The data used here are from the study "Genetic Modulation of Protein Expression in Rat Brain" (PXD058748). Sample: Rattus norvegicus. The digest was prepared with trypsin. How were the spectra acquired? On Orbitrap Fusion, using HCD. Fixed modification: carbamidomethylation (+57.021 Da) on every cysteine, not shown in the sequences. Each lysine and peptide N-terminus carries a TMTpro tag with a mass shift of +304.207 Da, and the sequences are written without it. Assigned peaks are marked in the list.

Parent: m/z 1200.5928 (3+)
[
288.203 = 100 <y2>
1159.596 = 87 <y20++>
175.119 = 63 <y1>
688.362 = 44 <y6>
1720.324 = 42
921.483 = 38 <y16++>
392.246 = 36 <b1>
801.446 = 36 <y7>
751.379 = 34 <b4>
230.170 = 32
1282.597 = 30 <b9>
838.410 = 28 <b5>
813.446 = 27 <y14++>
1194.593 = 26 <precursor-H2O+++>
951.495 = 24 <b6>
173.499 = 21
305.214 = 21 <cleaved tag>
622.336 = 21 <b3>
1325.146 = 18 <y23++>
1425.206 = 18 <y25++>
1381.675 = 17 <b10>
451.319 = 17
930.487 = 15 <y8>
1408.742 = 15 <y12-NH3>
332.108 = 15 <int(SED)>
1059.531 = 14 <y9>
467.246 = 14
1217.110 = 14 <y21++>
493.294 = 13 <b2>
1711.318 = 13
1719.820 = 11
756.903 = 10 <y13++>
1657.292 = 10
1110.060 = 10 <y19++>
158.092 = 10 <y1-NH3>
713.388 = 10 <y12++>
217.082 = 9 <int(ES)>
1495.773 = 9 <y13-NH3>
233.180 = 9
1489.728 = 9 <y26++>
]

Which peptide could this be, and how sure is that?
* STEESLSEDVFTESELSPIREELPSSELR: 99%

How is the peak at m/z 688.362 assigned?
m/z 688.362 corresponds to y6, i.e. the last 6 residues (PSSELR), charge 1+.

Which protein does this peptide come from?
Oxidation resistance protein 1 (Oxr1, Q4V8B0), residues 323 to 351.

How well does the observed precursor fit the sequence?
The calculated value is m/z 1200.5972, and the resulting error is -3.7 ppm.